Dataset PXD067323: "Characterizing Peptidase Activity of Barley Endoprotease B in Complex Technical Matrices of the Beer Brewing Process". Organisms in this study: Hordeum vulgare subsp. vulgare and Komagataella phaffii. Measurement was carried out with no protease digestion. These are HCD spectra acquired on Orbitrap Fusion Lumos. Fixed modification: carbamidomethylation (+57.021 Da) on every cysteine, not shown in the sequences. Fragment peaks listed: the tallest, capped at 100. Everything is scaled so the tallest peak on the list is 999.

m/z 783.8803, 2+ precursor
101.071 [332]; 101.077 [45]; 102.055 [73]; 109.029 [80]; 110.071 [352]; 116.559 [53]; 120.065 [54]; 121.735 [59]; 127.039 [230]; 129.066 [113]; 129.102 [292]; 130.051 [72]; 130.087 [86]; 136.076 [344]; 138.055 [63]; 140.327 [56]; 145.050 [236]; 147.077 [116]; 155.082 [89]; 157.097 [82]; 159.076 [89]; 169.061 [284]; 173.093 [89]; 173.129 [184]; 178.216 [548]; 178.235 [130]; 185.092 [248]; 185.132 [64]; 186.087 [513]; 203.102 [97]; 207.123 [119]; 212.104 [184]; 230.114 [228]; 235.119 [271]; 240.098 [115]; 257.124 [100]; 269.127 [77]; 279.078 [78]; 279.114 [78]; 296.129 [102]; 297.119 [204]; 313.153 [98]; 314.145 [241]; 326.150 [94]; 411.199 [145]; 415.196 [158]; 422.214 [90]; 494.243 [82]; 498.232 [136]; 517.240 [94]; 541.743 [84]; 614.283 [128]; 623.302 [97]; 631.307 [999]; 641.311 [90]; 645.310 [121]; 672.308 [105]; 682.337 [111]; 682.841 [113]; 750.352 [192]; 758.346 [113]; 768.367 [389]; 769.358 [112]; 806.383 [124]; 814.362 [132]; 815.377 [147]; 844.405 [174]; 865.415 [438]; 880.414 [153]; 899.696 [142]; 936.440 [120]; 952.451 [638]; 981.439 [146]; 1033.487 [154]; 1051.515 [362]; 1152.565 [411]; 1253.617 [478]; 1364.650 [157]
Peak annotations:
  631.307 y6
  952.451 y9
  186.087 b2
  1253.617 y12
  865.415 y8
  1152.565 y11
  768.367 y7
  1051.515 y10
  110.071 Imm-H
  101.071 Imm-Q
  169.061 b2-17
  235.119 PH internal
  185.092 SP internal
  314.145 b3
  230.114 QT internal
  297.119 b3-17
  750.352 y7-18
  212.104 QT-18 internal
  415.196 b4
  1364.650 y13-17
  1033.487 b10
  411.199 PGQQ internal
  498.232 b5-18
  614.283 y6-17
  645.310 PHPGQQ internal
  936.440 b9
  207.123 PH-28 internal
  682.841 y13-18(2+) M+1
  682.337 y13-18(2+)
  257.124 QQ internal
  203.102 y2-18
  155.082 PG internal
  157.097 SP-28 internal
  102.055 y1-18
  120.065 y1
Putative peptide: GQQTTVSPHPGQQTT
Est. probability: 99%
Next best: none close
PTMs: none; Formula: C64H103N21O25; Theoretical neutral mass: 1565.7434 Da; Intensity explained: 61%; Cleavages seen: 10 of 14; Measured neutral mass: 1565.746 Da; Stretches of unproven order: G1-Q2, G11-T14